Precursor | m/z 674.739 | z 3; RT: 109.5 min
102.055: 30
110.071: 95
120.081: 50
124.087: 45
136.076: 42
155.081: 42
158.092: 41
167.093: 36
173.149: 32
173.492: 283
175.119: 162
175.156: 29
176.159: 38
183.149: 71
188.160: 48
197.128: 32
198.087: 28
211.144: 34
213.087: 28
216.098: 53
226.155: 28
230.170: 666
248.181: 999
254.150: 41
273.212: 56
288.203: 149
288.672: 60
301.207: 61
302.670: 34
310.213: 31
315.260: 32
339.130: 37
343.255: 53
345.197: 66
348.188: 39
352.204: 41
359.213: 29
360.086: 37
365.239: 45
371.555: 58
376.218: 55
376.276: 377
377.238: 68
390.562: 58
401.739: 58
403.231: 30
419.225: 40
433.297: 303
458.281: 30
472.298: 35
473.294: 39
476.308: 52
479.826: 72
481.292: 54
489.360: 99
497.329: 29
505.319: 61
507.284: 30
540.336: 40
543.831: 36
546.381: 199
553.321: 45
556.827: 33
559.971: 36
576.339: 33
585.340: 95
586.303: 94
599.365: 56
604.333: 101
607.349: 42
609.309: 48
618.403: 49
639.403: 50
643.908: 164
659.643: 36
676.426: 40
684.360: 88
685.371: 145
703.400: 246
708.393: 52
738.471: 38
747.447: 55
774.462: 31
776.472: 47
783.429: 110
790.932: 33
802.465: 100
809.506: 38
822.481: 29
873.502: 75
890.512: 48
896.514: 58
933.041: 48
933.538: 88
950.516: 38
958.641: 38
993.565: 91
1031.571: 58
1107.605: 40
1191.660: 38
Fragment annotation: 376.276 is y(1) +K[TMT6plex], 958.641 is y(5), 479.826 is y(5)²⁺, 377.238 is b(1) +[TMT6plex]-F, 476.308 is b(2) +V, 607.349 is b(3) +M, 708.393 is b(4) +T, 950.516 is b(6) +IE, 102.055 is imm(E), 120.081 is imm(F), 230.170 is cleaved tag
Best match: [TMT6plex]-FVMTIENPAGK[TMT6plex]K[TMT6plex] (strong, 90%)
Calculated monoisotopic mass: 2021.1952 Da
Backbone bonds with an ion: 7 of 11
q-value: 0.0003
Order not shown by the fragments: I5-E6, P8-K11
Likely also present: [TMT6plex]-AM[Oxidation]GVVVATGVNTEIGK[TMT6plex], 3+, precursor 674.05. Ions: 433.297 is y(2), 546.381 is y(3), 604.333 is b(4), 703.400 is b(5), 776.472 is y(5), 802.465 is b(6), 873.502 is b(7), 890.512 is y(6), 1031.571 is b(9)

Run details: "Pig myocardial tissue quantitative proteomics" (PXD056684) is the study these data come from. Derived from Sus scrofa domesticus. The sample: strain: Large White; material: myocardial tissue. Peptides were produced with trypsin as the protease. Spectra were acquired by HCD fragmentation; the instrument was Orbitrap Fusion.